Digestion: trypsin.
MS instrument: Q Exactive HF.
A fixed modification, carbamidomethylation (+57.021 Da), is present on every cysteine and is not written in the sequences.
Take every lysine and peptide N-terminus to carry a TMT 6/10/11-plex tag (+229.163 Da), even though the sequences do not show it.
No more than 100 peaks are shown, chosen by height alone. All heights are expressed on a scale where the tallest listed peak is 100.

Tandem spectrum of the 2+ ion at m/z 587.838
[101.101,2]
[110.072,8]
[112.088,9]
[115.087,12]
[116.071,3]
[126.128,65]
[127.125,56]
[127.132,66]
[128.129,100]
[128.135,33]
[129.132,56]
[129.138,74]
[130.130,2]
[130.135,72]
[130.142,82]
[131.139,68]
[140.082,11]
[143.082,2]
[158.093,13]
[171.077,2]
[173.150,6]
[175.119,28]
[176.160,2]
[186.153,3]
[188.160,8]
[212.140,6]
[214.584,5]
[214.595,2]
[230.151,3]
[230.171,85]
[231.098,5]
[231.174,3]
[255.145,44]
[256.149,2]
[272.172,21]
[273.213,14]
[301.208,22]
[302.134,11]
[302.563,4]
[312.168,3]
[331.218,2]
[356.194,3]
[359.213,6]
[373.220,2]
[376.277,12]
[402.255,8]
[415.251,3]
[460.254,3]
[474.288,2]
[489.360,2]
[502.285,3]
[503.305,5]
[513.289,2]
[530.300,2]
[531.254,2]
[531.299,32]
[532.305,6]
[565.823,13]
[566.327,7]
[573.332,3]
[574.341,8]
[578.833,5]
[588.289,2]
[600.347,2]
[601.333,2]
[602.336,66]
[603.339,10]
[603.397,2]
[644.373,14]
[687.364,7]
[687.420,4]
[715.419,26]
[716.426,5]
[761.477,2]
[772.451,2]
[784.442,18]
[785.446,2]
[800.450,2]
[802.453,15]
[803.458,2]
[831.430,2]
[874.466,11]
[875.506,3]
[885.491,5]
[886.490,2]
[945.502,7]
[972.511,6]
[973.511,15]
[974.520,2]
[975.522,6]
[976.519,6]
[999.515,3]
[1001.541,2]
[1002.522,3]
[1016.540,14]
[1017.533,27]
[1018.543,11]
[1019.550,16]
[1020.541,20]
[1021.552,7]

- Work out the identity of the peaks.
  - 175.119: y1
- 272.172: y2
- 373.220: y3
- 460.254: y4
- 573.332: y5
- 644.373: y6
- 874.466: y8
- 301.208: b1
- 402.255: b2
- 531.299: b3
- 602.336: b4
- 715.419: b5
- 802.453: b6
- 158.093: y1-NH3
- 255.145: y2-NH3
- 356.194: y3-NH3
- 513.289: b3-H2O
- 784.442: b6-H2O
- 885.491: b7-H2O
- 273.213: a1
- 503.305: a3
- 574.341: a4
- 687.420: a5
- 578.833: prec-H2O++
- 231.098: TE internal
- 302.134: TEA internal
- 112.088: imm. R-NH3
- 230.171: tag ion
- 126.128: reporter
- 127.125: reporter
- 127.132: reporter
- 128.129: reporter
- 128.135: reporter
- 129.132: reporter
- 129.138: reporter
- 130.130: reporter
- 130.135: reporter
- 130.142: reporter
- 131.139: reporter
- 231.174: tag ion 13C
- 256.149: y2-NH3 13C
- 532.305: b3 13C
- 603.339: b4 13C
- 716.426: b5 13C
- 785.446: b6-H2O 13C
- 803.458: b6 13C
- 886.490: b7-H2O 13C

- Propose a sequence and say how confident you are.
  ATEAISTPR (0.99)
Likely also present: ANSANLK, charge 2, m/z 588.36; its peaks: y1 376.277, b2 415.251, y2 489.360, b3 502.285, b5 687.364, y5 761.477, b6 800.450